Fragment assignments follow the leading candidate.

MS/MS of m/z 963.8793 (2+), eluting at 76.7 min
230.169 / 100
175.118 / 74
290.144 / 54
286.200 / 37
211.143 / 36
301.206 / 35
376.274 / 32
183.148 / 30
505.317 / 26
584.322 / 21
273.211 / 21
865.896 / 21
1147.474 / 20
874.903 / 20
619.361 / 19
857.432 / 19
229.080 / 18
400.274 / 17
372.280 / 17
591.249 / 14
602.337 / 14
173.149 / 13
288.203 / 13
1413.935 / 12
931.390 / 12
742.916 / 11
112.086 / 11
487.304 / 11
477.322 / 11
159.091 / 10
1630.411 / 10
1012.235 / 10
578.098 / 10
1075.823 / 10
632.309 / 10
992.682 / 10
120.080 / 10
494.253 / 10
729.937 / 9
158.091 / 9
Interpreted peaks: 175.118 -> y1; 290.144 -> y2; 591.249 -> y4; 931.390 -> y8; 301.206 -> b1; 400.274 -> b2; 158.091 -> y1-NH3; 1147.474 -> y10-H3PO4; 584.322 -> b4-H3PO4; 273.211 -> a1; 372.280 -> a2; 112.086 -> imm R-NH3; 120.080 -> imm F; 159.091 -> imm W; 230.169 -> tag ion
Peptide: [TMT6plex]-AVS[Phospho]DS[Phospho]FGPGEWDDR (99%)
Mods: a TMT 6/10/11-plex tag on the N-terminus, phosphorylation on S3 and phosphorylation on S5 | Chemical formula: C74[13C]4H114N19[15N]O33P2 | Error: +0.2 ppm | Share of listed intensity explained: 50% | Organism: Homo sapiens | Precursor neutral mass: 1925.744 Da | Order not fixed by the main ion series: S3-F6, G7-E10, W11-D12

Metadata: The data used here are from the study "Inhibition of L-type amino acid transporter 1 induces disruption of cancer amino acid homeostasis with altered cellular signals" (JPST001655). Sampled organism(s): Homo sapiens. The sample: material: biliary tract cancer cells; strain: KKU-100; time: 15 min; extract: Fe(III)-IMAC phosphopeptide enrichment. Proteins were digested with trypsin. Acquired on Q Exactive.